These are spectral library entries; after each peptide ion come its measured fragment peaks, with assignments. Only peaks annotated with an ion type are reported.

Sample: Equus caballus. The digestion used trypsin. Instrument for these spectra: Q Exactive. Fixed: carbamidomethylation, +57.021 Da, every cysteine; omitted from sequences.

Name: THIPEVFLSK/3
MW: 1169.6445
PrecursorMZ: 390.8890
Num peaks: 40
101.108 2 imm(K)
102.055 17 imm(E)
110.071 8 imm(H)
120.081 100 imm(F)
129.102 34 y1-H2O
130.086 17 y1-NH3
147.112 25 y1
173.128 3 int. LS-CO
183.113 2 int. LS-H2O
199.107 6 int. PE-CO
201.123 4 int. LS
211.119 3 a2
211.144 2 int. IP
216.134 14 y2-H2O
217.118 3 y2-NH3
219.149 6 int. VF-CO
221.103 4 b2-H2O
223.155 2 int. HI-CO
227.102 6 int. PE
233.164 18 int. FL-CO
234.144 63 y2
239.113 80 b2
247.144 5 int. VF
247.652 3 y4++
251.150 3 int. HI
261.159 7 int. FL
288.181 2 y5-H2O++
326.170 2 int. PEV
329.217 2 y3-H2O
334.187 5 b3-H2O
340.186 4 int. IPE
347.228 21 y3
348.191 2 int. FLS
352.197 77 b3
449.249 2 b4
494.296 16 y4
550.298 2 a5
578.292 9 b5
593.363 2 y5
677.361 2 b6
Certainty: 0.99

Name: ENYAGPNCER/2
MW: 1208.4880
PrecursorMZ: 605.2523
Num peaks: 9
102.055 19 a1
136.075 100 imm(Y)
175.119 28 y1
226.082 40 b2-H2O
226.118 22 int. AGP
244.093 35 b2
675.285 26 y5
732.307 70 y6
803.343 32 y7
Certainty: 0.99